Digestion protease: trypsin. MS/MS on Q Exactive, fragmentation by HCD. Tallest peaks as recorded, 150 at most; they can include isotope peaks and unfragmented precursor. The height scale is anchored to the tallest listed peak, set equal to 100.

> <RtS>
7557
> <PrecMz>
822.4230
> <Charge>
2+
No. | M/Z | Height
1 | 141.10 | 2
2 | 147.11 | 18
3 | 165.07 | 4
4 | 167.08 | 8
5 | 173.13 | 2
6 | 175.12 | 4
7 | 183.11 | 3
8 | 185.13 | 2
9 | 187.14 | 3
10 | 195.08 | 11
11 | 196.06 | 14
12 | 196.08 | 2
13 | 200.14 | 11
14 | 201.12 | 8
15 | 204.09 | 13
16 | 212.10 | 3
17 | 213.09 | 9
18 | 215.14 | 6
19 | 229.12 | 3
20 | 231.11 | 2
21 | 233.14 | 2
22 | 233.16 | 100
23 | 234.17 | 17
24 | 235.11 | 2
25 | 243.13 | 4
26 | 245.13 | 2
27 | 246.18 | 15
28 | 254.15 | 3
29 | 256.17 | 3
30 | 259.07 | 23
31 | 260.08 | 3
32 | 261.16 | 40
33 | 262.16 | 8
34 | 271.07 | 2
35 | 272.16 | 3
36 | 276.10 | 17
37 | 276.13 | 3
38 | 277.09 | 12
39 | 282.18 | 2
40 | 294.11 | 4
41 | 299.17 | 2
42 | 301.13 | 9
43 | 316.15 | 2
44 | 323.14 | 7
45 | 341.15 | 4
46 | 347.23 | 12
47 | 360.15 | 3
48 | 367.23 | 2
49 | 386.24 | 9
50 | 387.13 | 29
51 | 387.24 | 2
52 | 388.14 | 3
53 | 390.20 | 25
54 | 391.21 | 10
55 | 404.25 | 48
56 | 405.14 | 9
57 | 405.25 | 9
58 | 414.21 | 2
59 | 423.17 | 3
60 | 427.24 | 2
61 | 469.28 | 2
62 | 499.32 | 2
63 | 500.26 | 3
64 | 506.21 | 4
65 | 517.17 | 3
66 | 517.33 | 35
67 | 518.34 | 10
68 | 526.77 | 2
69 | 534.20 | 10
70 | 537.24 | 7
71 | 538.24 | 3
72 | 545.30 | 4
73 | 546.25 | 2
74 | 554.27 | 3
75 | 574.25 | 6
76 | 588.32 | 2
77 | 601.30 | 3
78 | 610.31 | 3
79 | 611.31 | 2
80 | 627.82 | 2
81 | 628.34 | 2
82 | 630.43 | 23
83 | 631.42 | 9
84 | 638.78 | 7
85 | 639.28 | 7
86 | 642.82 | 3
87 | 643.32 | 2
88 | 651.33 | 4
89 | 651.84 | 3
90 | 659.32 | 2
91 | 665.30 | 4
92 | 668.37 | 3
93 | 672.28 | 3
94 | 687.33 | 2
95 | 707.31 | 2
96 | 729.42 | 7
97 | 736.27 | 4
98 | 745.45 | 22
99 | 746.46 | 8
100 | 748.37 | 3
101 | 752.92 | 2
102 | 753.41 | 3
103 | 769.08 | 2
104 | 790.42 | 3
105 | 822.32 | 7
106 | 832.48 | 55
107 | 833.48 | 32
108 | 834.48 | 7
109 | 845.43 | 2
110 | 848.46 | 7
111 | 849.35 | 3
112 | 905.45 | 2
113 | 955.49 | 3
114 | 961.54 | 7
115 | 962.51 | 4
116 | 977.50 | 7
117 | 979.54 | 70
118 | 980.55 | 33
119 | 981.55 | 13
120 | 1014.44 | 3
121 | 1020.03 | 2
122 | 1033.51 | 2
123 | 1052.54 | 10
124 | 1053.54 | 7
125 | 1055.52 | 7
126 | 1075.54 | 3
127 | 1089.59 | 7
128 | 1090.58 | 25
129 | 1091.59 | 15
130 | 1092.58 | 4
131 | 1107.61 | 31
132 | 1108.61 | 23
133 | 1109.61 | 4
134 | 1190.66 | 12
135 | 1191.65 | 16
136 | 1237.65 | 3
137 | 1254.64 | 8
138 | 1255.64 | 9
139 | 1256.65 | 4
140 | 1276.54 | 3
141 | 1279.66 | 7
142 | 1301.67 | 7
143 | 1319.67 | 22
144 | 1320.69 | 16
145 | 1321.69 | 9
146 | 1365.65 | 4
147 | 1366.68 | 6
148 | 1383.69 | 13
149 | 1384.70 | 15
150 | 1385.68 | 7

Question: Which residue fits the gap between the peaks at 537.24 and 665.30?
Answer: The gap comes to 128.06. The residue that fits is glutamine (Q), residue mass 128.06.

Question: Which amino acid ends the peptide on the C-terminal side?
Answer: K = lysine.

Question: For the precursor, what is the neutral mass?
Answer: The neutral mass is 1642.831 Da, from (m/z − 1.00728) × 2.

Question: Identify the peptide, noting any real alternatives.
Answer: FIEM(ox)QFSDILGTVK
Estimated confidence: firm

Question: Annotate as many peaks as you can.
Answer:
y1+: 147.11
internal TV-CO: 173.13
internal TV-H2O: 183.11
internal TV: 201.12
internal IE-CO: 215.14
internal DI: 229.12
a2+: 233.16
a2+ isotope: 234.17
internal FS: 235.11
internal IE: 243.13
y2+: 246.18
internal LGT-H2O: 254.15
internal EM(ox)-H2O: 259.07
internal EM(ox)-H2O isotope: 260.08
b2+: 261.16
b2+ isotope: 262.16
internal LGT: 272.16
internal M(ox)Q: 276.10
internal EM(ox): 277.09
internal SDI: 316.15
y3+: 347.23
y4-H2O+: 386.24
internal EM(ox)Q-H2O: 387.13
y4-H2O+ isotope: 387.24
internal EM(ox)Q-H2O isotope: 388.14
b3+: 390.20
b3+ isotope: 391.21
y4+: 404.25
internal EM(ox)Q: 405.14
y4+ isotope: 405.25
internal M(ox)QF: 423.17
y5-H2O+: 499.32
y5+: 517.33
y5+ isotope: 518.34
b4+: 537.24
b4+ isotope: 538.24
y10-H2O++: 545.30
b5-CH4SO+: 601.30
y11++: 627.82
y6+: 630.43
b5+: 665.30
y7+: 745.45
y7+ isotope: 746.46
b6-CH4SO+: 748.37
precursor-CH4SO++: 790.42
y8+: 832.48
y8+ isotope: 833.48
y8+ 2nd isotope: 834.48
y9-H2O+: 961.54
y9-NH3+: 962.51
y9+: 979.54
y9+ isotope: 980.55
y9+ 2nd isotope: 981.55
b8+: 1014.44
y10-H2O+: 1089.59
y10-NH3+: 1090.58
y10+: 1107.61
y10+ isotope: 1108.61
y10+ 2nd isotope: 1109.61
y11+: 1254.64
y11+ isotope: 1255.64
y11+ 2nd isotope: 1256.65
y12-NH3+: 1366.68
y12+: 1383.69
y12+ isotope: 1384.70

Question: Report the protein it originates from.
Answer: Glutamine synthetase, type I (MMINT_03850, R9T811, Methanomassiliicoccus intestinalis), residues 23 to 36; the same sequence is also encoded elsewhere (other genes: 1).

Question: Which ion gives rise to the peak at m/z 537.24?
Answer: The peak at m/z 537.24 is assigned to b4+, which represents the first 4 residues (FIEM), charge 1+.

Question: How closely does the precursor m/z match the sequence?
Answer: The calculated m/z comes out at 822.4211, for an error of +2.3 ppm.